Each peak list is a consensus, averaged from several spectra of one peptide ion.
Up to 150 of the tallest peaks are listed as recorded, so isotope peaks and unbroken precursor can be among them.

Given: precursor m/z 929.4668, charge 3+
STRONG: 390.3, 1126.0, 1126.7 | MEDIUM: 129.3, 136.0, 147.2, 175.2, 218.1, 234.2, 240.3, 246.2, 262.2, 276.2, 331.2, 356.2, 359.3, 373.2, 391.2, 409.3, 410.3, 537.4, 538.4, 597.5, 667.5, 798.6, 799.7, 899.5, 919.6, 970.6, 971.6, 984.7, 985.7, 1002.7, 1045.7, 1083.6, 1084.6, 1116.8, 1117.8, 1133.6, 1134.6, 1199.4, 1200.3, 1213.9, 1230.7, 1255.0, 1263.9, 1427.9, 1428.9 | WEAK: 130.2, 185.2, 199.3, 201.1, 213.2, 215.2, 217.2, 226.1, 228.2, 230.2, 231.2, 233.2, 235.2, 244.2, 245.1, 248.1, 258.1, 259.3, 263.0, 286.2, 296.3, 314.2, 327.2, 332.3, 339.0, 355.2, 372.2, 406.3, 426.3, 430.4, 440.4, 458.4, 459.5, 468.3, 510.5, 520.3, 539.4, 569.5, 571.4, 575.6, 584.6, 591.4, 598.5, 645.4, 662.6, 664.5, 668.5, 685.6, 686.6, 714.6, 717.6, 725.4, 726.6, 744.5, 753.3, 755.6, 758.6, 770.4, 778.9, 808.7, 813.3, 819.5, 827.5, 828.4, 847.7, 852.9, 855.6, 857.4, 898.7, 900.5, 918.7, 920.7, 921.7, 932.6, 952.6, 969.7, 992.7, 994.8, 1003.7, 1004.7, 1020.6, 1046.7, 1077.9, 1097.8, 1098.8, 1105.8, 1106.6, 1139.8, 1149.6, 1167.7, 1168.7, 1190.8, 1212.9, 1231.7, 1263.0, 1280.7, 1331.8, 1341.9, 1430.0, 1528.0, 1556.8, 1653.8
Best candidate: NFQFPTLREPPQTFLATMEEYVK - confident, 99%
Modifications: none
Formula: C129H192N30O37S
Calculated monoisotopic mass: 2785.3785 Da
Share of listed intensity explained: 37%
Bonds covered: 15 of 22
Matched peaks: 136.0: imm. Y, 147.2: y1, 228.2: y2-H2O, 234.2: a2, 244.2: b2-H2O, 245.1: b2-NH3, 246.2: y2, 262.2: b2, 372.2: b3-H2O, 373.2: b3-NH3, 390.3: b3, 391.2: b3 13C, 409.3: y3, 537.4: b4, 538.4: y4, 539.4: y4 13C, 664.5: b11(2+), 667.5: y5, 668.5: y5 13C, 798.6: y6, 827.5: y14(2+), 899.5: y7, 900.5: y7 13C, 952.6: y8-H2O, 970.6: y8, 971.6: y8 13C, 1083.6: y9, 1084.6: y9 13C, 1126.0: y19(2+), 1133.6: b9, 1134.6: b9 13C, 1199.4: y20(2+), 1230.7: y10 or b10, 1331.8: y11, 1653.8: y14

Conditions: The sample analysed here came from Zea mays. Fragmentation was done with HCD. Fragments were measured at unit resolution, so match them within 0.5 m/z.